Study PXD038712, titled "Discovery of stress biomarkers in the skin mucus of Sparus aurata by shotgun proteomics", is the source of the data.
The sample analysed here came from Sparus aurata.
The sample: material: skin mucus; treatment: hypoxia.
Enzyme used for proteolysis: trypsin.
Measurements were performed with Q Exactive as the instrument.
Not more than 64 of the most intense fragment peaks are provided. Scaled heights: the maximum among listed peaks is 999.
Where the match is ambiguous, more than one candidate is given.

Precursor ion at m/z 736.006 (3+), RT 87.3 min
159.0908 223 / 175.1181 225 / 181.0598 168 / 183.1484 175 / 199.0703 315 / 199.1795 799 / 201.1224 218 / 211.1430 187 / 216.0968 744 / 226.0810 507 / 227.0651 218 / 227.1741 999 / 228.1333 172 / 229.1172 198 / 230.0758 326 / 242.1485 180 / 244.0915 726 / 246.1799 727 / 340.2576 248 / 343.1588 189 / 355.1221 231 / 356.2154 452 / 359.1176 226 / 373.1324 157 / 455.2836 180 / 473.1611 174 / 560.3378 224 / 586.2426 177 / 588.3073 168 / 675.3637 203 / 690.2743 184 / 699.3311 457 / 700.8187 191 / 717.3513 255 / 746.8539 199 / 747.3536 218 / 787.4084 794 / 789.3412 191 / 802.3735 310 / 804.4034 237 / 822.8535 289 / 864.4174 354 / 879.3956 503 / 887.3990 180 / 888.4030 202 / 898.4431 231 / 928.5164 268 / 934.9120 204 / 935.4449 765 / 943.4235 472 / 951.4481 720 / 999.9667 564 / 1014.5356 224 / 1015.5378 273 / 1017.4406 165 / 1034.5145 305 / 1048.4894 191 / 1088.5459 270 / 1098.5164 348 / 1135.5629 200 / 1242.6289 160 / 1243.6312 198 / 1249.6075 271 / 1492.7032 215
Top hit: NEDNLQGWNTVMEDKADVK [0.99]
Modifications: none; Formula: C92H144N26O35S; Calculated mass: 2205.0008 Da; Explained intensity: 35%; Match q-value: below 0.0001; Protein: UMP-CMP kinase (CMPK1, A0A671WXY1); Residues: 120-138; Organism: Sparus aurata; Observed mass: 2204.996 Da; Stretches of unproven order: N1-E2, G7-W8, K15-D17, V18-K19
Annotation: y2 246.1799, y5 560.3378, y6 675.3637, y7 804.4034, y8 935.4449, y9 1034.5145, y10 1135.5629, y11 1249.6075, y13 1492.7032, y13(2+) 746.8539, b2 244.0915, b3 359.1176, b4 473.1611, b5 586.2426, y14-NH3(2+) 802.3735, b2-H2O 226.0810, b2-NH3 227.0651, a2 216.0968, int DNL 343.1588, imm. W 159.0908, y13(2+) iso1 747.3536